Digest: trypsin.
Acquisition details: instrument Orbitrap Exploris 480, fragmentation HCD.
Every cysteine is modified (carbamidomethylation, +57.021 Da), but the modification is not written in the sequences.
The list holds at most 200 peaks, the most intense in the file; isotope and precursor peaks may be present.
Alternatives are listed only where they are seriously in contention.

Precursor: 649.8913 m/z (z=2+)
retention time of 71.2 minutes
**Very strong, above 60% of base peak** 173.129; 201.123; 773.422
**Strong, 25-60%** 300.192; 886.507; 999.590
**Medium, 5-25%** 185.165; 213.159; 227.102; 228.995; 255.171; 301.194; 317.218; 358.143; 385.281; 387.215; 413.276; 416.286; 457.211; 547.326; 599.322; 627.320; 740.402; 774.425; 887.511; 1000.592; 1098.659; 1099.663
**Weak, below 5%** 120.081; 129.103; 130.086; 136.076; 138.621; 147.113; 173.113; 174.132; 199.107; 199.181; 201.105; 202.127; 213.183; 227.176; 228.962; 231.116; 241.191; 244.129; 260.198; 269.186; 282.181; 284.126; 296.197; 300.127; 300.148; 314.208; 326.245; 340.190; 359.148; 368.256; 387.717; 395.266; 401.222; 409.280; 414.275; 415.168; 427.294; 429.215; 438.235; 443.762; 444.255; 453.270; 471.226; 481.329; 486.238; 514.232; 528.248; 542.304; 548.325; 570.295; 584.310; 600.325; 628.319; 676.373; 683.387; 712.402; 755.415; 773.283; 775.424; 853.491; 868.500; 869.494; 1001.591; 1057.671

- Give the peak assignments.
  147.113  y1 +K
260.198  y2 +L
317.218  y3 +G
416.286  y4 +V
547.326  y5 +M
676.373  y6 +E
773.422  y7 +P
387.215  y7²⁺
886.507  y8 +L
443.762  y8²⁺
999.590  y9 +I
1098.659  y10 +V
201.123  b2 +SL
300.192  b3 +V
413.276  b4 +I
129.103  y1-H2O
130.086  y1-NH3
755.415  y7-H2O
868.500  y8-H2O
282.181  b3-H2O
395.266  b4-H2O
173.129  a2
385.281  a4
185.165  LV-CO internal
199.107  PE-CO internal
199.181  IL-CO internal
213.159  LV internal
227.102  PE internal
227.176  IL internal
231.116  MV internal
326.245  LVI internal
358.143  PEM internal
401.222  MVGL internal
453.270  ILPE internal
457.211  PEMV internal
471.226  LPEM internal
514.232  PEMVG internal
627.320  PEMVGL internal
174.132  a2 iso1
202.127  b2 iso1
301.194  b3 iso1
359.148  PEM internal iso1
387.717  y7²⁺ iso1
414.275  b4 iso1
548.325  y5 iso1
628.319  PEMVGL internal iso1
774.425  y7 iso1
775.424  y7 iso2
887.511  y8 iso1
1000.592  y9 iso1
1001.591  y9 iso2
1099.663  y10 iso1

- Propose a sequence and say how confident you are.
  SLVILPEMVGLK (secure, 99%)

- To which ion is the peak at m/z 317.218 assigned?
  mz=317.218; ion=y3; description=the last 3 residues (GLK), charge 1+